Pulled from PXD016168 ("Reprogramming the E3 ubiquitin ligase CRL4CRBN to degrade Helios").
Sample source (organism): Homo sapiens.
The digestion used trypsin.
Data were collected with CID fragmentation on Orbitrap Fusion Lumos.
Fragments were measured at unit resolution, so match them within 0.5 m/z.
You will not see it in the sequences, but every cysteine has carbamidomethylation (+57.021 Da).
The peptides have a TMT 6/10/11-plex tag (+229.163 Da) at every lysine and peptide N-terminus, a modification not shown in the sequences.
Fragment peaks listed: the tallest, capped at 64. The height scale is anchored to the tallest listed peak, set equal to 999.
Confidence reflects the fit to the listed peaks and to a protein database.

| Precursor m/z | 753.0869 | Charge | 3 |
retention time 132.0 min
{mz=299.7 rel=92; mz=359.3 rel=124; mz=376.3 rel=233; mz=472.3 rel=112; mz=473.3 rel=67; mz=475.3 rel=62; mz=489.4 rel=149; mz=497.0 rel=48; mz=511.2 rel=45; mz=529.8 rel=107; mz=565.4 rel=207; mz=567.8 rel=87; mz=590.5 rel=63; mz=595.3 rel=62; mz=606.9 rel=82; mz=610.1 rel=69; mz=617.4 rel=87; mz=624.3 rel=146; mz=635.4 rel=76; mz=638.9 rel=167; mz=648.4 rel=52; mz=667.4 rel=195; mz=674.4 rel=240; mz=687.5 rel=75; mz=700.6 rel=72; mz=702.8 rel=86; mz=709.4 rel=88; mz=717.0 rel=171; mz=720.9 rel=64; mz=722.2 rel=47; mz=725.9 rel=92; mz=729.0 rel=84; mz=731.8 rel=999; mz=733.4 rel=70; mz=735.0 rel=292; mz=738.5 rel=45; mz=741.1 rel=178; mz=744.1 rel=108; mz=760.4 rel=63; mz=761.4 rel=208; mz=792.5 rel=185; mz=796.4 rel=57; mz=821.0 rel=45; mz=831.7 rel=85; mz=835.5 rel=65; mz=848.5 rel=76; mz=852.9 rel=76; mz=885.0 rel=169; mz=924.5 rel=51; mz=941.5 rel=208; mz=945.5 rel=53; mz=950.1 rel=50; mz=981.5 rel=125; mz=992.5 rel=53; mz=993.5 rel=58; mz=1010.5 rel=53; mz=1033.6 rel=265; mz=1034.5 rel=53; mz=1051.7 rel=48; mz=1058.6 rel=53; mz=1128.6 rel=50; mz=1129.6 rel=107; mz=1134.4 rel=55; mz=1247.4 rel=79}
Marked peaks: 674.4 (y4) | 376.3 (y1) | 761.4 (y5) | 941.5 (b15(2+)) | 667.4 (b10(2+)) | 792.5 (b12(2+)) | 885.0 (b14(2+)) | 638.9 (b9(2+)) | 489.4 (y2) | 981.5 (y7) | 359.3 (y1-17) | 472.3 (y2-17) | 529.8 (b7(2+)) | 1129.6 (b8) | 299.7 (b3(2+)) | 617.4 (y3) | 945.5 (b6) | 1058.6 (b7) | 924.5 (y6) | 1128.6 (y8) | 821.0 (b13(2+))
Call: RPDLYALAM(ox)GYSGQLK
How sure: confident, 99%
Theoretical neutral mass: 2256.2342 Da
Error: +2.1 ppm
Matched intensity: 37%
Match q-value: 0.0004
Protein: THO complex subunit 2 (THOC2, Q8NI27)
Protein positions: 1159-1174
Organism: Homo sapiens
Neutral mass: 2256.239 Da